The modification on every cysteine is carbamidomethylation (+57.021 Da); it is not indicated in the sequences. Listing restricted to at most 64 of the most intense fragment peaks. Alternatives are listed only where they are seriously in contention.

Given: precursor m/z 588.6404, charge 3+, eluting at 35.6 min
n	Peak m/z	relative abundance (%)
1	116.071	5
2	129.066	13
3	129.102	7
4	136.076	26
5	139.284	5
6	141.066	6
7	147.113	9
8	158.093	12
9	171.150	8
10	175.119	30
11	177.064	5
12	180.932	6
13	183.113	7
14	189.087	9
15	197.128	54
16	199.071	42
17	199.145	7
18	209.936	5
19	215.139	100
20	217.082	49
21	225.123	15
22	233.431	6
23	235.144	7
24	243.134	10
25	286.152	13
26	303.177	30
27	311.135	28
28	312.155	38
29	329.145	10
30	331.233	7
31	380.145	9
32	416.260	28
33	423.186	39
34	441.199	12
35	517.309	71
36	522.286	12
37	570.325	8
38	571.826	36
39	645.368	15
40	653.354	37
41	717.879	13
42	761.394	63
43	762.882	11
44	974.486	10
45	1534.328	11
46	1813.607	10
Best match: ELSEYVRNQQTIGAR (confidence 0.99)
Modifications: none
Chemical formula: C74H122N24O26
Calculated mass: 1762.8962 Da
Mass error: +1.8 ppm
Share of listed intensity explained: 72%
Backbone bonds with an ion: 10 of 14
Protein's organism: Homo sapiens
Observed mass: 1762.899 Da
Order taken from the database: E1-L2, R7-Q9, G13-A14
Ion assignments: 175.12 y1, 303.18 y3, 416.26 y4, 517.31 y5, 645.37 y6, 522.29 y9^2+, 571.83 y10^2+, 653.35 y11^2+, 717.88 y12^2+, 761.39 y13^2+, 243.13 b2, 158.09 y1-17, 286.15 y3-17, 225.12 b2-18, 312.16 b3-18, 441.20 b4-18, 215.14 a2, 129.07 internal GA, 189.09 internal SE-28, 199.07 internal SE-18, 217.08 internal SE, 380.15 internal SEY, 136.08 imm. Y

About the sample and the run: This one is from Homo sapiens. Proteins were proteolysed with trypsin. Fragmentation = HCD.